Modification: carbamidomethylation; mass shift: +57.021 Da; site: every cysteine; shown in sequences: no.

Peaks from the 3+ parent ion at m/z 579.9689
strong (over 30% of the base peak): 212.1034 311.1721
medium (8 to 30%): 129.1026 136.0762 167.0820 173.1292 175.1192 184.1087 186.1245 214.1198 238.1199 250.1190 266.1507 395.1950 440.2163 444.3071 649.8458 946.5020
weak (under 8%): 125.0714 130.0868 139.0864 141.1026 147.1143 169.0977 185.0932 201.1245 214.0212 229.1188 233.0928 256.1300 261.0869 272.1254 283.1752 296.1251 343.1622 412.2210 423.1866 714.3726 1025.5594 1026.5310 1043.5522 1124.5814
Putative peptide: PNVEPSAPASAASDLRR
Est. probability: 90%
Modified residues: none; Molecular formula: C72H120N24O26; Calculated monoisotopic mass: 1736.8806 Da; Matched intensity: 73%; Bond coverage: 7 of 16; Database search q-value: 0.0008; Termini: one end was not made by the enzyme; Order not shown by the fragments: P1-N2, P5-A7, A9-D14, L15-R16
Fragment assignments:
212.1034  b2
311.1721  b3
167.0820  internal-PS-H2O
175.1192  y1
649.8458  y13^2
184.1087  a2
440.2163  b4
444.3071  y3
238.1199  internal-PSA-H2O
186.1245  internal-NV-CO
214.1198  internal-NV
946.5020  y9
412.2210  a4
256.1300  internal-PSA
169.0977  internal-AP
343.1622  internal-NVE
1026.5310  y10-NH3
185.0932  internal-PS
201.1245  internal-VE-CO
1043.5522  y10
229.1188  internal-VE
283.1752  a3
141.1026  internal-AP-CO
714.3726  y14^2
423.1866  b4-NH3
1025.5594  y10-H2O

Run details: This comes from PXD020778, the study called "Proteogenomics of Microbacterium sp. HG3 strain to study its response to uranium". The sample comes from Microbacterium sp. Experimental condition: strain: HG3. enzyme=trypsin. Recorded on Q Exactive HF.